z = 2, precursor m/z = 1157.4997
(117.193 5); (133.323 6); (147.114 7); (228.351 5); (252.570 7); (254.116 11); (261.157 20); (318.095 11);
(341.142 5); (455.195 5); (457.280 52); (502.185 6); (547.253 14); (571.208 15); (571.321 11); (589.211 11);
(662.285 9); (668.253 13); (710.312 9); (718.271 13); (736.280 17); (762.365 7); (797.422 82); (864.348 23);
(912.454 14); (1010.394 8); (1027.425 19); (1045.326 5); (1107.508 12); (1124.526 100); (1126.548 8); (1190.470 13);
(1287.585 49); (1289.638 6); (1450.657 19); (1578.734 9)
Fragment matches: y1 = 147.114, y2 = 261.157, y4 = 457.280, y5 = 571.321, y7 = 797.422, y8 = 912.454, y10 = 1124.526, y11 = 1287.585, y12 = 1450.657, y13 = 1578.734, b3 = 318.095, b5 = 502.185, b6 = 589.211, b7 = 736.280, b8 = 864.348, b9 = 1027.425, b10 = 1190.470, y10-NH3 = 1107.508, b6-H2O = 571.208, b7-H2O = 718.271, b9-NH3 = 1010.394, int. QYY = 455.195, int. PSSFQ = 547.253, int. PDDPEN = 668.253
Rank 1: SDDPSSFQYYPDDPENPVNK
How sure: 0.99
PTMs: none; Chemical formula: C101H140N24O39; Precursor error: +6.0 ppm; Matched intensity: 87%; Backbone bonds with an ion: 13 of 19; From protein: Cytochrome c oxidase-assembly factor COX23, mitochondrial (COX23, P38824); Protein positions: 70-89; Taxon: Saccharomyces cerevisiae; Order not shown by the fragments: S1-D3, P4-S5, P11-D12, P14-E15, P17-V18

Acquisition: Sample from Saccharomyces cerevisiae. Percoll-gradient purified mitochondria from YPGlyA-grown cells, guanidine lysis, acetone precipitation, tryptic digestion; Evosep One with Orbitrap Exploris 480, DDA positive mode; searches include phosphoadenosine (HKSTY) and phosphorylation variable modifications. Conditions of this sample: material: mitochondria; genotype: wild type; method: Orbitrap Exploris 480, DDA positive mode. The digesting enzyme was trypsin. Fragmentation type: HCD.